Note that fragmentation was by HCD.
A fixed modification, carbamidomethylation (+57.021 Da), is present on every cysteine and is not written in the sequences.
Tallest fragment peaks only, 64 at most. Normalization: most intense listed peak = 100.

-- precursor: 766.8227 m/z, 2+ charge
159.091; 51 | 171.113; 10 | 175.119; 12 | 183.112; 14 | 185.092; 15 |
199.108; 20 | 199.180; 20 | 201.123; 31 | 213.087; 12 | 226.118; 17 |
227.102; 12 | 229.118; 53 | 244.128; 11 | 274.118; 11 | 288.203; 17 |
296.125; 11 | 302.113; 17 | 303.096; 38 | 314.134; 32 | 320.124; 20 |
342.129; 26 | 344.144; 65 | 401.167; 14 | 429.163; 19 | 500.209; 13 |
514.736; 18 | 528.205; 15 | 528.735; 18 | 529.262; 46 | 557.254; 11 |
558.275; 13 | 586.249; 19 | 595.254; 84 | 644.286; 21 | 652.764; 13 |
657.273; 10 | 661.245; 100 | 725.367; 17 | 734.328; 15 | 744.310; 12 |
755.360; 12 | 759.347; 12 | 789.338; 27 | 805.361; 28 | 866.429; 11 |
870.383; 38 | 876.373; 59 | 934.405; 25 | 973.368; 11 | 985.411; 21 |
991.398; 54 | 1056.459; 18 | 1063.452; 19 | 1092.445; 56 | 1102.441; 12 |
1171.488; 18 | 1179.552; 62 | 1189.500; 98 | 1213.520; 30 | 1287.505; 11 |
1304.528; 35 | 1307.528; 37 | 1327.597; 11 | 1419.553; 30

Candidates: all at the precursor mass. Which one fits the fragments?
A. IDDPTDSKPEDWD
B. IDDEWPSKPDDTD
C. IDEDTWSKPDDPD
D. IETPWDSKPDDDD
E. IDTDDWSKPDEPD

The answer is A. Tally of matched b and y ions: 16 for A, 7 for B, 4 for C, 1 for D and 4 for E.

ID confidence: 0.99
Fragment assignments: 159.091 W immonium, 171.113 int. PT-CO, 185.092 int. DP-CO, 199.108 int. PT, 201.123 a2, 213.087 int. DP, 227.102 int. PE, 229.118 b2, 296.125 int. DPT-H2O, 302.113 y2-H2O, 314.134 int. DPT, 320.124 y2, 342.129 int. PED, 344.144 b3, 401.167 int. PTDS, 429.163 int. DDPT, 528.205 int. PEDW, 529.262 int. PTDSK, 586.249 y10-H2O^2, 595.254 y10^2, 652.764 y11^2, 657.273 b6, 661.245 y5, 744.310 b7, 789.338 y6, 876.373 y7, 991.398 y8, 1092.445 y9, 1171.488 y10-H2O, 1189.500 y10, 1213.520 b11, 1287.505 y11-NH3, 1304.528 y11, 1419.553 y12